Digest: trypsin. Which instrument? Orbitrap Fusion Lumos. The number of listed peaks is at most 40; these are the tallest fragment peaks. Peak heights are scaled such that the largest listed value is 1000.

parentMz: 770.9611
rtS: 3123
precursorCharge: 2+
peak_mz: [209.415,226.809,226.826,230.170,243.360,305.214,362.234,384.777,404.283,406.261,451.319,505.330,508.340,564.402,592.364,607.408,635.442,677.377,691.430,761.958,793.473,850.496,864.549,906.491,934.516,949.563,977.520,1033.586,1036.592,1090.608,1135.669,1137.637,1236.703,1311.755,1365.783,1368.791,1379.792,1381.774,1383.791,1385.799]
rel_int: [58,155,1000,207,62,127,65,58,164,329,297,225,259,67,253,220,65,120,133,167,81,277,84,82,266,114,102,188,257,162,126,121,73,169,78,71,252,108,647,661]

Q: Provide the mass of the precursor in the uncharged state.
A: 1539.908 Da, from (m/z − 1.00728) × 2.

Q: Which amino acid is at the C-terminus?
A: Lysine, i.e. K.

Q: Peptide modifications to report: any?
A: Yes. Present: a TMTpro tag on the N-terminus and a TMTpro tag on K10.

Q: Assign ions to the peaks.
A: 451.32 is y1+, 508.34 is y2+, 607.41 is y3+, 793.47 is y5+, 850.50 is y6+, 949.56 is y7+, 1036.59 is y8+, 1135.67 is y9+, 406.26 is b1+, 505.33 is b2+, 592.36 is b3+, 691.43 is b4+, 934.52 is b7+, 1033.59 is b8+, 1090.61 is b9+, 761.96 is precursor-H2O++, 305.21 is whole tag

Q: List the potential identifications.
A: [TMTpro]-TVSVGGEVGK[TMTpro] (99%)